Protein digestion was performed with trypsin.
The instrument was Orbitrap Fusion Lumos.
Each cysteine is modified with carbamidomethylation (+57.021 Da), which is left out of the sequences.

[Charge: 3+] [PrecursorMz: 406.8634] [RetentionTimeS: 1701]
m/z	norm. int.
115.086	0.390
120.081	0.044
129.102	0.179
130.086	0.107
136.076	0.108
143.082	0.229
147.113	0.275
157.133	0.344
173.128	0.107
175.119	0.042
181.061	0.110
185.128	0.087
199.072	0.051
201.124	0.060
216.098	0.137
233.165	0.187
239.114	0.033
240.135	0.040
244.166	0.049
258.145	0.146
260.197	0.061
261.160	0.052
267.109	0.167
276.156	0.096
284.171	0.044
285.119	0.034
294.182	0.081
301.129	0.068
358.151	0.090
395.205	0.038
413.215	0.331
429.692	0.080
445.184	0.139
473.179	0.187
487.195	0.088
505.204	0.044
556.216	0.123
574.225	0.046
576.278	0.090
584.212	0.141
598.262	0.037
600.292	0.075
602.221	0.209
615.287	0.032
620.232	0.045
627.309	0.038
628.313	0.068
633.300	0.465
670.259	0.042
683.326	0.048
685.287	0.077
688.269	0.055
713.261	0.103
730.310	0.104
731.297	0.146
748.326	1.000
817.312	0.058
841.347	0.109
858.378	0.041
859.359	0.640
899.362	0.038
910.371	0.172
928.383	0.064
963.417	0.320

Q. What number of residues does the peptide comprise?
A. The peptide is 11 residues long.

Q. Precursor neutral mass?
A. 1217.568 Da, i.e. (m/z − 1.00728) × 3.

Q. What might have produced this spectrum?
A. AALSQN(deam)GYHEK (0.99)

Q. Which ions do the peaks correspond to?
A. 147.11 = y1, 276.16 = y2, 413.22 = y3, 576.28 = y4, 633.30 = y5, 748.33 = y6, 963.42 = y8, 143.08 = b2, 129.10 = y1-H2O, 130.09 = y1-NH3, 258.15 = y2-H2O, 395.21 = y3-H2O, 615.29 = y5-H2O, 730.31 = y6-H2O, 731.30 = y6-NH3, 858.38 = y7-H2O, 859.36 = y7-NH3, 429.69 = y7-H2O++, 115.09 = a2, 157.13 = int. AL-CO, 173.13 = int. LS-CO, 185.13 = int. AL, 201.12 = int. LS, 216.10 = int. SQ, 239.11 = int. HE-CO, 267.11 = int. HE, 301.13 = int. YH, 358.15 = int. GYH, 473.18 = int. N(deam)GYH, 487.20 = int. GYHE, 136.08 = imm. Y

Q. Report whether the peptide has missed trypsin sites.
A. Zero.

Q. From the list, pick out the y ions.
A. y1, y2, y3, y4, y5, y6 and y8.

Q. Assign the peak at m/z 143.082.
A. The ion b2 accounts for m/z 143.082: the first 2 residues (AA), charge 1+.